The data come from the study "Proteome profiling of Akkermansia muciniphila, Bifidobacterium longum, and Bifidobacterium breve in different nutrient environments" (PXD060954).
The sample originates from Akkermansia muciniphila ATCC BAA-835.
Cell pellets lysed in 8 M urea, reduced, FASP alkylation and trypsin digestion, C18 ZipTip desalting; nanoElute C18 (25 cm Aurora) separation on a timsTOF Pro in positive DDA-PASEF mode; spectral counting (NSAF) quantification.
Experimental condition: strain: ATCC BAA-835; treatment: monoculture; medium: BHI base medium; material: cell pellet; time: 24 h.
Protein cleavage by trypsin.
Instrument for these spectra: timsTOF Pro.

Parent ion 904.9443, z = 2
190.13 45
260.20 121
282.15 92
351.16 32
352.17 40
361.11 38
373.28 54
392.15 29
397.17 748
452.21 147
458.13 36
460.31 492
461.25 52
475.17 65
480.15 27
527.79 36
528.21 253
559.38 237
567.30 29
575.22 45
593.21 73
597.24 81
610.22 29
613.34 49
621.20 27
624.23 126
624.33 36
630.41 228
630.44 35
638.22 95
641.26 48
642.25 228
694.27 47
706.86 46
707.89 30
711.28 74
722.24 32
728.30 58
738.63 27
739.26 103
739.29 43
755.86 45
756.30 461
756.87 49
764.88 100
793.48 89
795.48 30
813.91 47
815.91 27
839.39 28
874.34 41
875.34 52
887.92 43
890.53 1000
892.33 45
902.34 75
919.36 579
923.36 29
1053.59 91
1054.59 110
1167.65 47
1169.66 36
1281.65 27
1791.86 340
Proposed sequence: [Gln->pyro-Glu]-QAVDMNNYPYAVSLLK - 99%
Theoretical neutral mass: 1807.8815 Da
Share of listed intensity explained: 71%
Bond coverage: 13 of 15
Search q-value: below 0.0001
From protein: Tetratricopeptide repeat protein (Amuc_1443, B2UKZ2)
Species: Akkermansia muciniphila
Neutral mass: 1807.874 Da
Order taken from the database: Q1-A2, L15-K16
Peak identities:
190.13 45 [?]
260.20 121 [y(2)]
282.15 92 [b(3)]
351.16 32 [?]
352.17 40 [?]
361.11 38 [?]
373.28 54 [y(3)]
392.15 29 [internal NNY]
397.17 748 [b(4)]
452.21 147 [?]
458.13 36 [?]
460.31 492 [y(4)]
461.25 52 [?]
475.17 65 [?]
480.15 27 [?]
527.79 36 [?]
528.21 253 [b(5)]
559.38 237 [y(5)]
567.30 29 [?]
575.22 45 [?]
593.21 73 [?]
597.24 81 [?]
610.22 29 [?]
613.34 49 [?]
621.20 27 [?]
624.23 126 [b(6)-H2O]
624.33 36 [?]
630.41 228 [y(6)]
630.44 35 [?]
638.22 95 [?]
641.26 48 [?]
642.25 228 [b(6)]
694.27 47 [?]
706.86 46 [y(12) 2+]
707.89 30 [?]
711.28 74 [?]
722.24 32 [?]
728.30 58 [a(7)]
738.63 27 [?]
739.26 103 [b(7)-NH3]
739.29 43 [?]
755.86 45 [y(13)-NH3 2+]
756.30 461 [b(7)]
756.87 49 [?]
764.88 100 [?]
793.48 89 [y(7)]
795.48 30 [?]
813.91 47 [y(14) 2+]
815.91 27 [?]
839.39 28 [?]
874.34 41 [?]
875.34 52 [?]
887.92 43 [?]
890.53 1000 [y(8)]
892.33 45 [?]
902.34 75 [b(8)-NH3]
919.36 579 [b(8)]
923.36 29 [?]
1053.59 91 [y(9)]
1054.59 110 [y(9) 13C]
1167.65 47 [y(10)]
1169.66 36 [?]
1281.65 27 [?]
1791.86 340 [?]